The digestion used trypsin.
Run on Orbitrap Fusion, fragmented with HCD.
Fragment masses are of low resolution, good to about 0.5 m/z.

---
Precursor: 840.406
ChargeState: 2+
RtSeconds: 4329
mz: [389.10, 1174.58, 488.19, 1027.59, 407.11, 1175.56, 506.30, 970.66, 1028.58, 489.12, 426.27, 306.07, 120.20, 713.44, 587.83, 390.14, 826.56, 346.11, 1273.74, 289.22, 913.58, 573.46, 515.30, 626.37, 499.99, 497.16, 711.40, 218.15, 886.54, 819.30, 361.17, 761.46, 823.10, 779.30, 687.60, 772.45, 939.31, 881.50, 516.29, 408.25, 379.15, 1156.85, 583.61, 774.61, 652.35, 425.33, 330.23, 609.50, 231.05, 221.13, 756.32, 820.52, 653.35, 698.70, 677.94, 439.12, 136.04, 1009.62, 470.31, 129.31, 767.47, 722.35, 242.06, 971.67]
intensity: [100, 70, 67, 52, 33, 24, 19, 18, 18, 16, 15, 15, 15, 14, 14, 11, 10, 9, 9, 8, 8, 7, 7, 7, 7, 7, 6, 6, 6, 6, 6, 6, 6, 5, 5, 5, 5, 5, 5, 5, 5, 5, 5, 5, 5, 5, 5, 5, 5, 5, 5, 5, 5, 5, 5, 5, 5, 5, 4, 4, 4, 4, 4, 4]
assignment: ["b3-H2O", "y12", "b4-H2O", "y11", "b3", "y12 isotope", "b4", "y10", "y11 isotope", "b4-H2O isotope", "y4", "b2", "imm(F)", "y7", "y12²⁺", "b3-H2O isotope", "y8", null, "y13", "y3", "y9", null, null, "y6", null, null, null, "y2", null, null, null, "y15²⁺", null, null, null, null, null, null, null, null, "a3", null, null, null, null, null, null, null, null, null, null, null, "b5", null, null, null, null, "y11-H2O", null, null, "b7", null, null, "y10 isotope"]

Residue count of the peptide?
16 amino acid residues.

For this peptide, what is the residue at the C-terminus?
Lysine (K)

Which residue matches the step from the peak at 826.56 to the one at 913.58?
Observed 87.02, residue mass 87.03, matched to serine (S).

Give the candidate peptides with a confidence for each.
[Carbamyl]-DFTVFGGSLSEAHAAK (85%)

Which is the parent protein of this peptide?
Propionyl-CoA carboxylase beta chain (pccB, A0A2N9AH25), residues 92 to 107 (shared; other genes: 1).

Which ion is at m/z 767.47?
m/z 767.47 is identified as b7, representing the first 7 residues (DFTVFGG), charge 1+.